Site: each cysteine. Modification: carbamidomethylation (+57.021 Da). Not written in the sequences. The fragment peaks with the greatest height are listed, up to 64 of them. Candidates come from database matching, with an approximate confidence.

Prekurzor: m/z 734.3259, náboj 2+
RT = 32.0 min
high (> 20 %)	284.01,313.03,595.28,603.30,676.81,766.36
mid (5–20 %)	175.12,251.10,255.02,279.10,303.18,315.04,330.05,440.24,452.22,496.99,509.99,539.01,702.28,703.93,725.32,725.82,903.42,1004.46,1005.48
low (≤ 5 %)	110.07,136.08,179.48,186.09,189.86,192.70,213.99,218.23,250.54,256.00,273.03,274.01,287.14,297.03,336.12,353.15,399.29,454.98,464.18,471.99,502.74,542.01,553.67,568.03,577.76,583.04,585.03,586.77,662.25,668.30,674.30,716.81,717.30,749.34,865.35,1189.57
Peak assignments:
m/z 110.07: imm H
m/z 136.08: imm Y
m/z 175.12: y1
m/z 186.09: int GQ
m/z 251.10: a2
m/z 279.10: b2
m/z 287.14: int GQT
m/z 303.18: y2
m/z 336.12: b3
m/z 440.24: y3
m/z 452.22: y6(2+)
m/z 464.18: b4
m/z 502.74: y7(2+)
m/z 586.77: y9-NH3(2+)
m/z 595.28: y9(2+)
m/z 603.30: y4
m/z 668.30: y10-NH3(2+)
m/z 676.81: y10(2+)
m/z 702.28: b6
m/z 725.32: precursor-H2O(2+)
m/z 725.82: precursor-NH3(2+)
m/z 749.34: y5-NH3
m/z 766.36: y5
m/z 865.35: b7
m/z 903.42: y6
m/z 1004.46: y7
Proposed sequence: DYGQTHYYHQR (firm)
Error: +3.1 ppm
Explained intensity: 50%
Bond coverage: 10 of 10
Species: Homo sapiens

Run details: The origin of the sample is Homo sapiens. Fragmentation by HCD.